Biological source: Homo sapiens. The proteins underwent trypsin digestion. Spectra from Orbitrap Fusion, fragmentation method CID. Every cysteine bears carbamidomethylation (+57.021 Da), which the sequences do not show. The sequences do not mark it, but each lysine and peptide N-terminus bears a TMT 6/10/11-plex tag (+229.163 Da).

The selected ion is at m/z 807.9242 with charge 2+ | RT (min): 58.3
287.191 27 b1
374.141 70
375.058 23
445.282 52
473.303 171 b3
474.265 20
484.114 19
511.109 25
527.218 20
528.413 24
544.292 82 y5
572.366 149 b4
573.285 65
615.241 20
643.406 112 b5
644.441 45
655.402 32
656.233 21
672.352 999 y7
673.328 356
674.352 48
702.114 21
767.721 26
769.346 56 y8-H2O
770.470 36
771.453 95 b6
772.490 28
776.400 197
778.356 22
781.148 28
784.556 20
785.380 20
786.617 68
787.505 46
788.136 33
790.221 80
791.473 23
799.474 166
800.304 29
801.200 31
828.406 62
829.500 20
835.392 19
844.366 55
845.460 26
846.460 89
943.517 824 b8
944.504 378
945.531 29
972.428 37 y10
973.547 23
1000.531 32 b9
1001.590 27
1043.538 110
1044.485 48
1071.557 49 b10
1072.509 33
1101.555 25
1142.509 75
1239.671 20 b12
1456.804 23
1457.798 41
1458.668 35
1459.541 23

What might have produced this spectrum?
{"GSVVAQGN[Deamidated]GAPASNR": "very high, 99%"}

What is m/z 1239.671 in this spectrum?
That peak, m/z 1239.671, is b12: the first 12 residues (GSVVAQGNGAPA), charge 1+.